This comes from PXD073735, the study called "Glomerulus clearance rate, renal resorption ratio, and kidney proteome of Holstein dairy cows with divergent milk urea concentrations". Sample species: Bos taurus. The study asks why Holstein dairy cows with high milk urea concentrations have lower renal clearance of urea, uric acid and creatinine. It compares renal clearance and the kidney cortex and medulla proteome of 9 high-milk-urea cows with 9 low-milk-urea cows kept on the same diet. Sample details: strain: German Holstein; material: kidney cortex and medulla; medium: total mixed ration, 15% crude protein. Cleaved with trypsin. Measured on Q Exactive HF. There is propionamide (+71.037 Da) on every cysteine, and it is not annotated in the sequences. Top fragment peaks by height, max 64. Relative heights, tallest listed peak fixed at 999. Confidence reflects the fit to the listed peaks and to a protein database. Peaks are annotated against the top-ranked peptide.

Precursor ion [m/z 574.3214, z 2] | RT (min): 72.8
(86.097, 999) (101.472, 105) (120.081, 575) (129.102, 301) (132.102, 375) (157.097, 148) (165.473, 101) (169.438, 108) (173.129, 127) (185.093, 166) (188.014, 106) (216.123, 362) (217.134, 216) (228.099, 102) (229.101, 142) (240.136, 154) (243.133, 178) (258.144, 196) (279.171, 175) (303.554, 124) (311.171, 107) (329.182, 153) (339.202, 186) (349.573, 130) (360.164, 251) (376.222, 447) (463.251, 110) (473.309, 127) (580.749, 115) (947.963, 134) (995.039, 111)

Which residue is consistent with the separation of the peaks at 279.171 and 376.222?
Between the peaks lies a gap of 97.051, matching proline (P), for which the residue mass is 97.053.

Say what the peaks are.
86.097	Imm-L/I
120.081	Imm-F
129.102	a2
132.102	y1
157.097	b2
185.093	internal SP
240.136	b3-H2O
258.144	b3
279.171	y2
311.171	internal TVQ-H2O
329.182	internal TVQ
339.202	b4-H2O
376.222	y3
463.251	y4

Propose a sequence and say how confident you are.
GVTVQTVSPFL
Match confidence: almost certain

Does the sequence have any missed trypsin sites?
It has none.

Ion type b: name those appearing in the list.
b2 and b3.

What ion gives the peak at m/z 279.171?
m/z 279.171 is y2: the last 2 residues (FL), charge 1+.